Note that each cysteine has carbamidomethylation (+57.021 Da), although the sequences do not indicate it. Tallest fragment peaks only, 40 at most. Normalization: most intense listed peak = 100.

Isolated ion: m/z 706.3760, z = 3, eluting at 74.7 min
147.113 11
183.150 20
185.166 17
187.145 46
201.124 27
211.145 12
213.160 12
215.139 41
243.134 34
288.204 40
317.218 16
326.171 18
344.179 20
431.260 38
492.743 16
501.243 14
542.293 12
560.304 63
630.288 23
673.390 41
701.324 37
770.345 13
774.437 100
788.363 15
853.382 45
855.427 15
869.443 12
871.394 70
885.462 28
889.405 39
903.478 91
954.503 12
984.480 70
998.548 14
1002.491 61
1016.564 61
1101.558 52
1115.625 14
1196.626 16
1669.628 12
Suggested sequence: TYVHEASTLVLETIENGIK
Confidence in the match: near certain
Modified residues: none; Formula: C94H153N23O32; Monoisotopic mass: 2116.1052 Da; Intensity explained: 85%; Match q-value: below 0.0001; Measured neutral mass: 2116.106 Da
Ions assigned:
147.11  y1
317.22  y3
431.26  y4
560.30  y5
673.39  y6
774.44  y7
903.48  y8
1016.56  y9
1115.63  y10
501.24  b4
630.29  b5
701.32  b6
788.36  b7
889.41  b8
1002.49  b9
1101.56  b10
542.29  y5-H2O
885.46  y8-H2O
998.55  y9-H2O
770.35  b7-H2O
871.39  b8-H2O
984.48  b9-H2O
492.74  b9-H2O++
1196.63  b11-H2O
185.17  int. LV-CO
187.15  int. TL-CO
213.16  int. LV
215.14  int. TL
243.13  int. LE
326.17  int. LET-H2O
344.18  int. LET

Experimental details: Origin (species): Drosophila melanogaster. The protein sample was treated with trypsin for digestion. The peptide ions were fragmented by HCD; the mass spectrometer was Q Exactive HF.